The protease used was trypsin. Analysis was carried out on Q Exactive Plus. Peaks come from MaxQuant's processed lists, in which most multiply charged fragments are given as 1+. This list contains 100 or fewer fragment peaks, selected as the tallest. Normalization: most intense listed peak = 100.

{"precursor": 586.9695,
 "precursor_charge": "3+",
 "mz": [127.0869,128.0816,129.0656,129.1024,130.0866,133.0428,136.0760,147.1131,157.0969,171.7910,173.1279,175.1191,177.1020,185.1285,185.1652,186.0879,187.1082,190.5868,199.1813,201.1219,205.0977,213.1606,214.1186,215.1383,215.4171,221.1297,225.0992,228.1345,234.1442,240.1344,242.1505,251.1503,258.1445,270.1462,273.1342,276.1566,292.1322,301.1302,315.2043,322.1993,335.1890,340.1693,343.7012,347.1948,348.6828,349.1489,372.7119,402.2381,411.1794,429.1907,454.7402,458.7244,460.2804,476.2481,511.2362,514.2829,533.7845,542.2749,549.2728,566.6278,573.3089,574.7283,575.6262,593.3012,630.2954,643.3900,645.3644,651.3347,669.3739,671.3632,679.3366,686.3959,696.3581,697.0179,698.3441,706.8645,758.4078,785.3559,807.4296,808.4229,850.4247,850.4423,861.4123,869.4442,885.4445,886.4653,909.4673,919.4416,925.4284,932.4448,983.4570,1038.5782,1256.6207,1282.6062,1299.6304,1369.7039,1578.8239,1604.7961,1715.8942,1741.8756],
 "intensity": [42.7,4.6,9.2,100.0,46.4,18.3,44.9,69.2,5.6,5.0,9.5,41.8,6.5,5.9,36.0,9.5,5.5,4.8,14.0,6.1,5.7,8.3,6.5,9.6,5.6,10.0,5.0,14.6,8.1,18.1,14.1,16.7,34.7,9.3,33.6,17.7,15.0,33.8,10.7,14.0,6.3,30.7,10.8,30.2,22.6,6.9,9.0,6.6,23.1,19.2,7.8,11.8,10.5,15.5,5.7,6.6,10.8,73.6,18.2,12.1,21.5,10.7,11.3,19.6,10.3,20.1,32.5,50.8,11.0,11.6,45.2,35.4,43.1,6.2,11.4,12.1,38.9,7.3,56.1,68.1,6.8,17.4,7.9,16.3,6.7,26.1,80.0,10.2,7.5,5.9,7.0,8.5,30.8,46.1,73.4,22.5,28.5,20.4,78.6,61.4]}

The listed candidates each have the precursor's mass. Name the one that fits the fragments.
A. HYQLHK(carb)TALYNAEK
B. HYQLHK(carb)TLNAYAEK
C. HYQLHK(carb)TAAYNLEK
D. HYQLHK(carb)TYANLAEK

Candidate D.

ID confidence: 0.90
Peak labels: 129.1024 y1-H2O, 909.4673 y8, 542.2749 b4, 1299.6304 b10, 147.1131 y1, 808.4229 y7, 651.3347 a5, 130.0866 y1-NH3, 1282.6062 b10-NH3, 679.3366 b5, 136.0760 immonium Y, 258.1445 y2-H2O, 301.1302 b2, 273.1342 a2, 645.3644 y6, 340.1693 b5++, 347.1948 y3, 411.1794 b3-H2O, 1604.7961 y13-NH3, 593.3012 b9++, 429.1907 b3, 549.2728 b8-NH3++, 276.1566 y2, 251.1503 LH internal, 476.2481 b7++, 292.1322 YQ internal, 228.1345 NL internal, 242.1505 QL internal, 706.8645 b11++, 698.3441 b11-NH3++, 460.2804 y4, 186.0879 AN internal, 349.1489 YAN internal, 850.4247 b6, 514.2829 a4, 185.1285 LA internal